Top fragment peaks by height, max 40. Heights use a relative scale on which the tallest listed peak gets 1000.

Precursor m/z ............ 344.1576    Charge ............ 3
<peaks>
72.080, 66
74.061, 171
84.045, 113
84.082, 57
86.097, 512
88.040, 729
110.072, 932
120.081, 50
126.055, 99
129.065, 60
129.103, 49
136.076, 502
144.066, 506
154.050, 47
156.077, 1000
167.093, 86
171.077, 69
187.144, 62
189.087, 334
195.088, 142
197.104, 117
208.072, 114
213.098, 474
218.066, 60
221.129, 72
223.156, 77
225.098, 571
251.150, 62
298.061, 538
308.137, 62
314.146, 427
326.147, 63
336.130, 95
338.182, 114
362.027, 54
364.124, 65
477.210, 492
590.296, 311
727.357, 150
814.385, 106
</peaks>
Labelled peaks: 74.06 [imm T], 86.10 [imm L/I], 88.04 [a_1], 110.07 [imm H], 136.08 [imm Y], 156.08 [y_1], 189.09 [a_2], 195.09 [y_2-H2O], 197.10 [internal SH-CO], 213.10 [y_2], 223.16 [internal HI-CO], 225.10 [internal SH], 251.15 [internal HI], 308.14 [internal TSH-H2O], 314.15 [y_3], 326.15 [internal TSH], 338.18 [internal SHI], 477.21 [y_4], 590.30 [y_5], 727.36 [y_6], 814.39 [y_7]
Match: DTSHIYTGH
Assignment confidence: almost certain, 99%
Modifications: none | Elemental formula: C44H63N13O16 | Calculated monoisotopic mass: 1029.4516 Da | Matched intensity: 76% | Source protein: Disintegrin and metalloproteinase domain-containing protein 10 (ADAM10, O14672) | Protein positions: 98-106 | Taxon: Homo sapiens | Neutral mass: 1029.451 Da

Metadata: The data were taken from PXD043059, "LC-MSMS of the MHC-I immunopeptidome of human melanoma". Organism(s): Homo sapiens. Conditions of this sample: extract: MHC class I immunoprecipitated peptides. The analysis was done without digesting the sample with a protease. Mass spectrometer: orbitrap.